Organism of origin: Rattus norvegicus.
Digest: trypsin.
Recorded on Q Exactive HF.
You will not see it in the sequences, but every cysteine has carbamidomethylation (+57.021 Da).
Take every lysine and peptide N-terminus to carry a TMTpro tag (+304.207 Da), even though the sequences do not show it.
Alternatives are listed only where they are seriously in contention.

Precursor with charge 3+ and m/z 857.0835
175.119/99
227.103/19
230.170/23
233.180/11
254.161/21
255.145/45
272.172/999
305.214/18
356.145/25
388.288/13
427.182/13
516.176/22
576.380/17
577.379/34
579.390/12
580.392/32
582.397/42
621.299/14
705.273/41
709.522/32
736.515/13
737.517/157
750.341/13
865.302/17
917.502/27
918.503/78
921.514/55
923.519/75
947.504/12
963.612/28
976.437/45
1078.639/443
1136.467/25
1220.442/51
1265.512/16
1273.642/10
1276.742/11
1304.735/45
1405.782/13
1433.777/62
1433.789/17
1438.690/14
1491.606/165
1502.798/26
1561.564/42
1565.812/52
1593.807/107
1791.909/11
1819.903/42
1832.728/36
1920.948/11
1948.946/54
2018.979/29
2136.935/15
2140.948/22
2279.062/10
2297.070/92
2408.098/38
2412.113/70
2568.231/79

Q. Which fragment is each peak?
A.
175.119,y1+
272.172,y2+
621.299,y5+
750.341,y6+
976.437,y8+
1136.467,y9+
1265.512,y10+
1491.606,y12+
1832.728,y15+
737.517,b1+
963.612,b3+
1078.639,b4+
1304.735,b6+
1433.777,b7+
1593.807,b8+
1819.903,b10+
1948.946,b11+
254.161,y2-H2O+
255.145,y2-NH3+
709.522,a1+
1276.742,a6+
1405.782,a7+
1565.812,a8+
1791.909,a10+
1920.948,a11+
227.103,PE internal
356.145,PEE internal
427.182,PEEA internal
516.176,PEEC internal
705.273,PEEAYD internal
305.214,whole tag

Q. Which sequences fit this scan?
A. KPEDPEECPEEAYDPR
P(correct): 0.99
Not ruled out: -

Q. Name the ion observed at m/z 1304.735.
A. The peak at m/z 1304.735 is assigned to b6+, which represents the first 6 residues (KPEDPE), charge 1+.

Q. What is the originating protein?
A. NEFA-interacting nuclear protein NIP30 (Psme3ip1, Q6AY90), residues 37 to 52 (other genes whose proteins hold it: 1).

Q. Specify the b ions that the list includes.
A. b1, b3, b4, b6, b7, b8, b10 and b11.